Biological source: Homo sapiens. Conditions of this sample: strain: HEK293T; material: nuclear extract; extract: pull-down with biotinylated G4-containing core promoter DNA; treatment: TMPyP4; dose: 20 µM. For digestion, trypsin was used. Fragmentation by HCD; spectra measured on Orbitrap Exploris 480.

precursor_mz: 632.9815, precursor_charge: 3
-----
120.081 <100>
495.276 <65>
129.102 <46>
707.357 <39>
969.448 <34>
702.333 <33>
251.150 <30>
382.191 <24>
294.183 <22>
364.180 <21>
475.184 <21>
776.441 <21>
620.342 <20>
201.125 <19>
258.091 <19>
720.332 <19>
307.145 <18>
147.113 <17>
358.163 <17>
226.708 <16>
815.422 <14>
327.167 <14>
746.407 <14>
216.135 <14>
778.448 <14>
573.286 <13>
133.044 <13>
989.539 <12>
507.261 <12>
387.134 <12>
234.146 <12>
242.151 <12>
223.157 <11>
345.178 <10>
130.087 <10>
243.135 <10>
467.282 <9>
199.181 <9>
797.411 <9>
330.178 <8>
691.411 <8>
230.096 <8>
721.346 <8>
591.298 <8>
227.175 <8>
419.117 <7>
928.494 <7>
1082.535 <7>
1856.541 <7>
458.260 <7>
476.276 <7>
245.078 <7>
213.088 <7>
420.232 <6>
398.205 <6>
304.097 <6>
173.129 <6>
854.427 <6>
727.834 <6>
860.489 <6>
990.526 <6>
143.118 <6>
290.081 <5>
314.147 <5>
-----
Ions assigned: none made
Call: unknown